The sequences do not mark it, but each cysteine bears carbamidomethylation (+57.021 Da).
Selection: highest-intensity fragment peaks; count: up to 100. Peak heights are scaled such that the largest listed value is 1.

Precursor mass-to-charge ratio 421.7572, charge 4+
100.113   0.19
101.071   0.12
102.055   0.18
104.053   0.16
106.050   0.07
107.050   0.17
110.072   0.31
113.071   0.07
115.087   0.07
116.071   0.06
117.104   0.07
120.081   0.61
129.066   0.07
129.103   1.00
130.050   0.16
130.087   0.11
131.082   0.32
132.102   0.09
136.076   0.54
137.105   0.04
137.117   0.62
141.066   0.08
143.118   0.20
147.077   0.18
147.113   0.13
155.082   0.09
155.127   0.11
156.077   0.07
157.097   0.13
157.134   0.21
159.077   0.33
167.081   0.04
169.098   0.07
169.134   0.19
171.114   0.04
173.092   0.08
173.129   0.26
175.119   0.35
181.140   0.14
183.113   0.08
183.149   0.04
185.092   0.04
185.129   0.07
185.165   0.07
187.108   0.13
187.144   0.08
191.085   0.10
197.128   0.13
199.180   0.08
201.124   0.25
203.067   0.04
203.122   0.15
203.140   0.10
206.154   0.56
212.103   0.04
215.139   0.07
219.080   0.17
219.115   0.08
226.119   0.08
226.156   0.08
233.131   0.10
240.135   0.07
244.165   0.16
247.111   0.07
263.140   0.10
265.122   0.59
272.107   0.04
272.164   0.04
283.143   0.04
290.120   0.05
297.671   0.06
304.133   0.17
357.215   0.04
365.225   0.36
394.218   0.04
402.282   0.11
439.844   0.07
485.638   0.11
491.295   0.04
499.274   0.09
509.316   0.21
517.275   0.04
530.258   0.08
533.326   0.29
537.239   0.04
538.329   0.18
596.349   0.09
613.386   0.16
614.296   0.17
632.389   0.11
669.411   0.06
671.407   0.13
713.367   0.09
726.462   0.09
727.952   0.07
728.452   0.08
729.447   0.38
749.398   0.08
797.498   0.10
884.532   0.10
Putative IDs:
* ASAILRSQKPVMVKR: confident, 99%
Modifications: none
Chemical formula: C73H134N24O19S
Calculated monoisotopic mass: 1682.9978 Da
Precursor mass error: +1.1 ppm
Organism: Homo sapiens
Residues whose order the peaks leave open: L5-K9, V13-K14
Assigned peaks: 101.071: imm. Q, 104.053: imm. M, 131.082: a2, 141.066: b2-H2O, 159.077: b2, 175.119: y1, 212.103: b3-H2O, 365.225: y6^2+, 402.282: y3, 485.638: y12^3+, 509.316: y13^3+, 533.326: y4, 538.329: y14^3+, 632.389: y5, 671.407: y11^2+, 727.952: y12^2+, 728.452: y12^2+ isotope, 729.447: y6

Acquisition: The sample was obtained from Homo sapiens. The sample: material: cell lysate; method: SILAC, Q Exactive; silac pair: MCF-10A vs MCF-7. The digestion used trypsin. Ion dissociation was performed by HCD.